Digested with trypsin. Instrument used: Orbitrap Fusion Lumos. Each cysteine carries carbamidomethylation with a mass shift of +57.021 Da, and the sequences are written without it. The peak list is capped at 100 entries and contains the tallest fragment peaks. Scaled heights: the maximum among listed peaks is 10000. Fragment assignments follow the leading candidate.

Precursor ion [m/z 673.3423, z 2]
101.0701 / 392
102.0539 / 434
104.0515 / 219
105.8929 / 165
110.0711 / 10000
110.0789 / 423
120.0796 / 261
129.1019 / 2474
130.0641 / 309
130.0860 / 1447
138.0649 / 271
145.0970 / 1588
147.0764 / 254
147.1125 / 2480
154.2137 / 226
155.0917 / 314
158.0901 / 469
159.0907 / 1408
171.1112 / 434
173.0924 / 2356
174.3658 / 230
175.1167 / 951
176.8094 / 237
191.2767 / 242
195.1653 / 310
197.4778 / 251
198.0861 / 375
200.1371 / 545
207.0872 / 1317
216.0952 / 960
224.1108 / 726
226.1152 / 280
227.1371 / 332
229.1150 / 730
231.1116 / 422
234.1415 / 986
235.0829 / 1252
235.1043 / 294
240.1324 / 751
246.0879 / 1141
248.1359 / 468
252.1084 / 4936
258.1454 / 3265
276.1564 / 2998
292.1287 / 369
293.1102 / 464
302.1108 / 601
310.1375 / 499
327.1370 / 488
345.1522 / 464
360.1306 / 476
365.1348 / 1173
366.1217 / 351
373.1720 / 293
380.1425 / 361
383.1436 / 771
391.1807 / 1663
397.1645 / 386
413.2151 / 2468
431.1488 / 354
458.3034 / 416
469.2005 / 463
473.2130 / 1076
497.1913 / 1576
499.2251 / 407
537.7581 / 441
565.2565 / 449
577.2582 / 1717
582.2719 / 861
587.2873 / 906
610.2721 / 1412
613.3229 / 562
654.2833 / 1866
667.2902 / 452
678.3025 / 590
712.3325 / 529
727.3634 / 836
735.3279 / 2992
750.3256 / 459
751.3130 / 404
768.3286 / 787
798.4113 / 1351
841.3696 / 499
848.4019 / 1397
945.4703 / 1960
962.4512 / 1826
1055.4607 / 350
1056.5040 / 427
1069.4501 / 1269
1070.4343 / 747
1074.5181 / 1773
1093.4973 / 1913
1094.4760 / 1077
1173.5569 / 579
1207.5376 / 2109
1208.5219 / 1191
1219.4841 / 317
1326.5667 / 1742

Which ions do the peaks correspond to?
y1 +K at 147.1125 | y2 +S at 234.1415 | y5 +HLE at 613.3229 | y6 +N at 727.3634 | y7 +A at 798.4113 | y8 +F at 945.4703 | y9 +E at 1074.5181 | y9^2 at 537.7581 | y10 +V at 1173.5569 | y10^2 at 587.2873 | b2 +TA at 173.0924 | y1-18 at 129.1019 | y1-17 at 130.0860 | y9-18 at 1056.5040 | a2 at 145.0970 | imm(E) at 102.0539 | imm(H) at 110.0711 | imm(F) at 120.0796

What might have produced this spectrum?
TAVEFANHLESK, near certain

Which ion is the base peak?
mz=110.0711; ion=imm(H); description=the immonium ion of histidine

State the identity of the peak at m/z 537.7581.
You are looking at y9^2 at m/z 537.7581, which corresponds to the last 9 residues (EFANHLESK), charge 2+.

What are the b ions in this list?
b2.

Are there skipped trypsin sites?
The peptide contains none.